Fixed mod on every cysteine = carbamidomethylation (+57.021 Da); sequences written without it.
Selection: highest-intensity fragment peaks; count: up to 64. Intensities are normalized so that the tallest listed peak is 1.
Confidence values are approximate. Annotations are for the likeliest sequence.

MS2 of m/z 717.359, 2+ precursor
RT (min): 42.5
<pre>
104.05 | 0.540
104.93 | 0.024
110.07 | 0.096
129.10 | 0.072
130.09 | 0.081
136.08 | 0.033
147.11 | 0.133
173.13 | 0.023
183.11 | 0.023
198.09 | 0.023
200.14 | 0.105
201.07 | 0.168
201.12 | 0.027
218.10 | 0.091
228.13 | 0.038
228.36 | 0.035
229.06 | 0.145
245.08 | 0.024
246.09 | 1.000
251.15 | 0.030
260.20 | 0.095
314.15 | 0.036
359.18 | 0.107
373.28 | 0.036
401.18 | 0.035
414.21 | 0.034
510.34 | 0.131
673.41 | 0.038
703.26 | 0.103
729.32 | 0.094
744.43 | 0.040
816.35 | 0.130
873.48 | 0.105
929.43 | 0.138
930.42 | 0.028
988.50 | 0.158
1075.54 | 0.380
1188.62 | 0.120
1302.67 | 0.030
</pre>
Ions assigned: 147.11 -> y1+ | 260.20 -> y2+ | 373.28 -> y3+ | 510.34 -> y4+ | 673.41 -> y5+ | 744.43 -> y6+ | 873.48 -> y7+ | 988.50 -> y8+ | 1075.54 -> y9+ | 1188.62 -> y10+ | 1302.67 -> y11+ | 246.09 -> b2+ | 359.18 -> b3+ | 129.10 -> y1-H2O+ | 130.09 -> y1-NH3+ | 229.06 -> b2-NH3+ | 218.10 -> a2+ | 173.13 -> LS-CO internal | 183.11 -> LS-H2O internal | 200.14 -> NL-CO internal | 201.12 -> LS internal | 228.13 -> NL internal | 245.08 -> DE internal | 251.15 -> HL internal | 414.21 -> YHL internal | 104.05 -> imm. M | 110.07 -> imm. H | 136.08 -> imm. Y
Possible identities:
- MNLSDEAYHLIK 99%
Modified residues: none
Elemental formula: C63H100N16O20S
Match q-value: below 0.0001
From protein: Transcription termination/antitermination protein NusG (nusG, A0A0H3CCY8)
Residues: 77-88
Taxon: Caulobacter vibrioides
Precursor neutral mass: 1432.703 Da
Order taken from the database: none

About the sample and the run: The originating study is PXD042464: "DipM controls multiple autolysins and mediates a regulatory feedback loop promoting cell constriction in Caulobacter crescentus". Material from Caulobacter vibrioides was analysed. Experimental condition: strain: NA1000 derivative; material: cells; extract: anti-FLAG co-immunoprecipitation after formaldehyde crosslinking. Enzymatic digestion was performed using trypsin. MS2 spectra: HCD, acquired on Q Exactive Plus.